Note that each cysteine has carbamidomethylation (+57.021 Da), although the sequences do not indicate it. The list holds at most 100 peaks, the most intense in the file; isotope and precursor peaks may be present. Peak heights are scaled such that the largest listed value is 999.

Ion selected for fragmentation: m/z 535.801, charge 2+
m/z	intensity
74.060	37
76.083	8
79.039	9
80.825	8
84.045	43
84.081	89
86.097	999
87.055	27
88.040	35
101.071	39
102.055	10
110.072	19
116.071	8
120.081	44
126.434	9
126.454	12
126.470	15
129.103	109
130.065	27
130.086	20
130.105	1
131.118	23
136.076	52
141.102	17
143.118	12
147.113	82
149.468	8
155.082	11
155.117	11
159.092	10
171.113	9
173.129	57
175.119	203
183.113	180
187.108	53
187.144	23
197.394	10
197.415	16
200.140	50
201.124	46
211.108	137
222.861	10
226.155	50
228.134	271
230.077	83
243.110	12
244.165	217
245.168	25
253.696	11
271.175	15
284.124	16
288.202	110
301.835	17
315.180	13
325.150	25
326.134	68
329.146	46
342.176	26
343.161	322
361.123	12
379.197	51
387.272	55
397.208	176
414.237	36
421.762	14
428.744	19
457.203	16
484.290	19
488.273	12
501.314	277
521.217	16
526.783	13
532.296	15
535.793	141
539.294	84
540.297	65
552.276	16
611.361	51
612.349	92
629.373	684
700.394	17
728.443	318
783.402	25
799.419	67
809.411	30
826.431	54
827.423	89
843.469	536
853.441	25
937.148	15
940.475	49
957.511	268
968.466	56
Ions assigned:
y(1) +R 175.119
y(2) +L 288.202
y(3) +V 387.272
y(4) +N 501.314
y(5) +Q 629.373
y(6) +V 728.443
y(7) +D 843.469
y(8) +N 957.511
b(2) +LN 228.134
b(3) +D 343.161
b(7) 783.402
y(2)-NH3 271.175
y(4)-NH3 484.290
y(5)-NH3 612.349
b(2)-NH3 211.108
b(3)-H2O 325.150
b(3)-NH3 326.134
b(5)-H2O 552.276
a(2) 200.140
int ND 230.077
int QN 243.110
int NDV 329.146
int VQN 342.176
int NDVQ 457.203
immonium Q-NH3 84.045
immonium L/I 86.097
immonium N 87.055
immonium D 88.040
immonium Q 101.071
Possible sequences:
- LNDVQNVLR (99%)
Mods: none
Elemental formula: C45H79N15O15
Calculated monoisotopic mass: 1069.5880 Da
Bonds covered: 8 of 8
Measured neutral mass: 1069.587 Da
Residues the ladder does not order: none

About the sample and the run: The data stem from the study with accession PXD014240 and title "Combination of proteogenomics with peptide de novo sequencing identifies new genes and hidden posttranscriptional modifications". The biological material was derived from Sordaria macrospora. Experimental condition: strain: R19027 (wild type); genotype: wild type; genome: PRJNA391581; material: mycelium; time: 7 days; medium: BMM liquid medium; method: trypsin digestion, pH 8. Digest: trypsin.